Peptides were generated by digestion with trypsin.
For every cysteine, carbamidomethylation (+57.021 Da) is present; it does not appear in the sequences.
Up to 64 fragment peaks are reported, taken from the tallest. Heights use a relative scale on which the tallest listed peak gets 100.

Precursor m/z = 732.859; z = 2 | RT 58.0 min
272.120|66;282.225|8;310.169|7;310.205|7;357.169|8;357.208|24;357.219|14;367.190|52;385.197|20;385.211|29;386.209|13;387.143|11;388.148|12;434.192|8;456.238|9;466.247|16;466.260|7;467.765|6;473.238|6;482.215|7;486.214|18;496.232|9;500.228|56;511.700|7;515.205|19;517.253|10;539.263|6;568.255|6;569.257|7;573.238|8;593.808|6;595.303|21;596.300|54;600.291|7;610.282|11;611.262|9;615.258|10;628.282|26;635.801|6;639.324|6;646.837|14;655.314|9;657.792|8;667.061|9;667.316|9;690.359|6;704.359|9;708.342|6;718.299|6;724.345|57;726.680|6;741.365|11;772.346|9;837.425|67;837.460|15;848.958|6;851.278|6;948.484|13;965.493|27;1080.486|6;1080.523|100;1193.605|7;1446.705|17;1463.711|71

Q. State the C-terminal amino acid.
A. Lysine [K].

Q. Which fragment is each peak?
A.
- 310.169: y2 +YK
- 367.190: y3 +G
- 466.260: y4 +V
- 595.303: y5 +E
- 724.345: y6 +E
- 837.425: y7 +L
- 965.493: y8 +Q
- 1080.523: y9 +D
- 1193.605: y10 +I
- 646.837: y11 2+ +V
- 704.359: y12 2+ +D
- 272.120: b3 +GDV
- 385.211: b4 +I
- 500.228: b5 +D
- 628.282: b6 +Q
- 741.365: b7 +L
- 948.484: y8-NH3
- 482.215: b5-H2O
- 610.282: b6-H2O
- 611.262: b6-NH3
- 357.208: a4
- 600.291: a6
- 456.238: int(VIDQ)
- 486.214: int(DQLE)

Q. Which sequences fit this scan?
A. GDVIDQLEEVGYK
Probability correct: 0.99

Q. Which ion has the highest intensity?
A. m/z: 1080.523 | Ion: y9 | Description: the last 9 residues (DQLEEVGYK), charge 1+

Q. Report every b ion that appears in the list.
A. b3, b4, b5, b6 and b7.